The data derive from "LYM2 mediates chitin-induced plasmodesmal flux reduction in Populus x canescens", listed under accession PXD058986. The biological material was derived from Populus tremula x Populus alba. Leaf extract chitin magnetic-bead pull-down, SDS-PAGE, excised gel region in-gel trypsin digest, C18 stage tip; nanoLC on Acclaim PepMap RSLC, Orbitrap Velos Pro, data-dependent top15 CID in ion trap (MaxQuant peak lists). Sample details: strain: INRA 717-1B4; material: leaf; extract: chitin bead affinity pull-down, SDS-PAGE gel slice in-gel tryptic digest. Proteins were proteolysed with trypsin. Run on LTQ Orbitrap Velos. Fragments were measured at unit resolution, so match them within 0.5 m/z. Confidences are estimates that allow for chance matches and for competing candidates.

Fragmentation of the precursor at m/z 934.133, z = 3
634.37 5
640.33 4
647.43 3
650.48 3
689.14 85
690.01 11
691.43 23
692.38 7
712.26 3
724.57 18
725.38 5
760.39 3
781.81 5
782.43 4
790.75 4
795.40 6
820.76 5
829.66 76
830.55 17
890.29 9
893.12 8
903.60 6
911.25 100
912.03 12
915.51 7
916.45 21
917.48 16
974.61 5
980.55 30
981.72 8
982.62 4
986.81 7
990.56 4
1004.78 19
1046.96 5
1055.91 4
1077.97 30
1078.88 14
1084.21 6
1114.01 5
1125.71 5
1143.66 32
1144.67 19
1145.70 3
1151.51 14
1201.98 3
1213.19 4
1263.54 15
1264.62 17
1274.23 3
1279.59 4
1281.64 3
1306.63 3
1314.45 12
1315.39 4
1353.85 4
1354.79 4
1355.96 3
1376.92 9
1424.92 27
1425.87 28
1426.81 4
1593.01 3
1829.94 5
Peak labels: 634.37 (y5), 691.43 (y6), 1125.71 (y10), 1376.92 (y13), 689.14 (y13 2+), 724.57 (y14 2+), 829.66 (y16 2+), 911.25 (y17 2+), 1077.97 (y19 2+), 1151.51 (y20 2+), 647.43 (b6), 980.55 (b8), 1143.66 (b9), 1353.85 (b11), 1424.92 (b12), 1084.21 (b20 2+), 1263.54 (b23 2+), 692.38 (y6 M+1), 981.72 (b8 M+1), 1144.67 (b9 M+1), 1354.79 (b11 M+1), 1425.87 (b12 M+1)
Best hit: GVDEVFFWYPIAPPGYASLGC(cam)VVTR
Assignment confidence: 90%
PTMs: carbamidomethylation on C21; Monoisotopic mass: 2799.3731 Da; Intensity explained: 65%; Bonds covered: 10 of 24; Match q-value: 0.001; Measured neutral mass: 2799.377 Da; Order not shown by the fragments: G1-V5, F7-W8, P10-I11, P13-G15, Y16-L19, C21-V23, T24-R25